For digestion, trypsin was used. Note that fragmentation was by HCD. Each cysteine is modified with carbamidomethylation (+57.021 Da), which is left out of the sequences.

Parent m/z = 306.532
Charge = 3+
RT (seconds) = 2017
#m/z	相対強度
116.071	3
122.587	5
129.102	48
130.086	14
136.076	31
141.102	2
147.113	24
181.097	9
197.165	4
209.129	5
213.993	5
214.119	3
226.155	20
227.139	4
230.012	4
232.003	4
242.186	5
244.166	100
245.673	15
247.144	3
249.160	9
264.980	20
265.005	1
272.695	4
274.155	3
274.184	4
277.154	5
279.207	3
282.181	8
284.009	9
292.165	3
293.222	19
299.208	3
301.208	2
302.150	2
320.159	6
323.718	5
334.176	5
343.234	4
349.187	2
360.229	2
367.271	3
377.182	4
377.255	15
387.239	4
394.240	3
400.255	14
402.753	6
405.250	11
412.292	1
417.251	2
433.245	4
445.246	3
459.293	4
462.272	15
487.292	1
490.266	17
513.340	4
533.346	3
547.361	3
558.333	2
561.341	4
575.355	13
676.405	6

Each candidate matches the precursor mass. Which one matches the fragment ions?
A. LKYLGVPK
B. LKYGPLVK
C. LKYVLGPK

A

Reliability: 99%
Marked peaks: y2(2+) 122.587 | y1-H2O 129.102 | y1-NH3 130.086 | Imm-Y 136.076 | y1 147.113 | y2-H2O 226.155 | y2-NH3 227.139 | b2 242.186 | y2 244.166 | int. YL-CO 249.160 | int. YL 277.154 | int. KY 292.165 | int. YLG 334.176 | y3 343.234 | a3 377.255 | b3-H2O 387.239 | y7-NH3(2+) 394.240 | y4 400.255 | y7(2+) 402.753 | b3 405.250 | int. YLGV 433.245 | p(2+) 459.293 | int. KYLG 462.272 | y5 513.340 | a5 547.361 | b5-NH3 558.333 | b5 575.355 | y6 676.405